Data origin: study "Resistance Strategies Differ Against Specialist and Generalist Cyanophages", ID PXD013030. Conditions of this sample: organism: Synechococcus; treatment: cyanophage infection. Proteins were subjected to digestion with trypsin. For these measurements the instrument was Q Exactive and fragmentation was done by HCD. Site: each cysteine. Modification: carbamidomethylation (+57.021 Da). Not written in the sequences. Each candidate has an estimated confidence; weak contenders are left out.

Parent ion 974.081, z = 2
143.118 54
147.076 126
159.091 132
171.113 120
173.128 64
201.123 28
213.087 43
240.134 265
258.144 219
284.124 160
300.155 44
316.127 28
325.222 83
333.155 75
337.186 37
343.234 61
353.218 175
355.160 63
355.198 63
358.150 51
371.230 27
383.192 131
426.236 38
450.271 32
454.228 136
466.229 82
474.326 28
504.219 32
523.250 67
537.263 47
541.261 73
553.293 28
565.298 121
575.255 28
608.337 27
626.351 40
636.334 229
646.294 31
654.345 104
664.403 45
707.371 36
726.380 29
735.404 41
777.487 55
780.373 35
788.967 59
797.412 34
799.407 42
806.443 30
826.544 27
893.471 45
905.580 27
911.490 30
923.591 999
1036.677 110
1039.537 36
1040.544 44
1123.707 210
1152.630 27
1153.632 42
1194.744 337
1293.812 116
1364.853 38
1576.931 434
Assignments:
* 474.326 = y4
* 826.544 = y8
* 923.591 = y9
* 1036.677 = y10
* 1123.707 = y11
* 1194.744 = y12
* 1293.812 = y13
* 1364.853 = y14
* 1576.931 = y16
* 788.967 = y16++
* 171.113 = b2
* 258.144 = b3
* 371.230 = b4
* 654.345 = b7
* 911.490 = b10
* 905.580 = y9-H2O
* 240.134 = b3-H2O
* 353.218 = b4-H2O
* 450.271 = b5-H2O
* 565.298 = b6-H2O
* 636.334 = b7-H2O
* 735.404 = b8-H2O
* 806.443 = b9-H2O
* 893.471 = b10-H2O
* 143.118 = a2
* 343.234 = a4
* 626.351 = a7
* 173.128 = internal-SI-CO
* 201.123 = internal-SI
* 213.087 = internal-PD
* 284.124 = internal-PDA
* 337.186 = internal-PPAA
* 383.192 = internal-PDAV
* 454.228 = internal-PDAVA
* 541.261 = internal-PDAVAS
Possible peptides: {"AVSIPDAVASLPPAALTLLK": 0.99}
Mods: none; Calculated mass: 1946.1452 Da; Bond coverage: 11 of 19; Measured neutral mass: 1946.147 Da; Stretches of unproven order: A1-V2, P5-D6, P13-L16, T17-K20